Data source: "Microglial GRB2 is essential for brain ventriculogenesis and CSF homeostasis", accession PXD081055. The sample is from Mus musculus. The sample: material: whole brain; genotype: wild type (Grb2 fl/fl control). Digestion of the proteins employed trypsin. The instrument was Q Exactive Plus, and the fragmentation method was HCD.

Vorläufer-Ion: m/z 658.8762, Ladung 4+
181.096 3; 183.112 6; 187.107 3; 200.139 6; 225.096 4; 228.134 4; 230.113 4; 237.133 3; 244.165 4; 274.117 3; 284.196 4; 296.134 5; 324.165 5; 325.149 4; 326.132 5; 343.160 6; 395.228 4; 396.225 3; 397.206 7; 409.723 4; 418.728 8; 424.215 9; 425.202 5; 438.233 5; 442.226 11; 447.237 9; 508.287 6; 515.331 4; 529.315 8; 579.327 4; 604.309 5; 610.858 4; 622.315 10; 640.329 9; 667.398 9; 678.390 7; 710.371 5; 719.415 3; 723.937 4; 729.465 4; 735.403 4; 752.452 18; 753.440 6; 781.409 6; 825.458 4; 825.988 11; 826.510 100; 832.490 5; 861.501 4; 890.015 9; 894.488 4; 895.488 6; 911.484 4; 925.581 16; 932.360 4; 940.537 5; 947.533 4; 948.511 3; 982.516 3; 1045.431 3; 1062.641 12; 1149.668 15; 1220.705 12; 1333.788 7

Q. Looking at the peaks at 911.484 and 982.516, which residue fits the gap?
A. The interval measures 71.032 and matches alanine (A), residue mass 71.037.

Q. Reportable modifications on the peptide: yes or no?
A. Negative.

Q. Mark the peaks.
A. 200.139 a2, 225.096 int. SH, 228.134 b2, 230.113 int. TGA, 237.133 int. HV, 284.196 int. GIL, 296.134 int. ASH, 324.165 int. SHV, 325.149 b3-H2O, 326.132 b3-NH3, 343.160 b3, 424.215 b4-H2O, 425.202 b4-NH3, 442.226 b4, 515.331 y4, 610.858 y11^2+, 622.315 b6-H2O, 640.329 b6, 667.398 y12^2+, 723.937 y13^2+, 729.465 y6, 735.403 b7-H2O, 752.452 y14^2+, 825.988 y15^2+, 826.510 y7, 861.501 y16^2+, 890.015 y17^2+, 911.484 b9, 925.581 y8, 940.537 y18^2+, 982.516 b10, 1062.641 y9, 1149.668 y10, 1220.705 y11, 1333.788 y12

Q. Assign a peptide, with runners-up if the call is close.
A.
1. QVDVPTLTGAFGILASHVPTLQVLR (99%)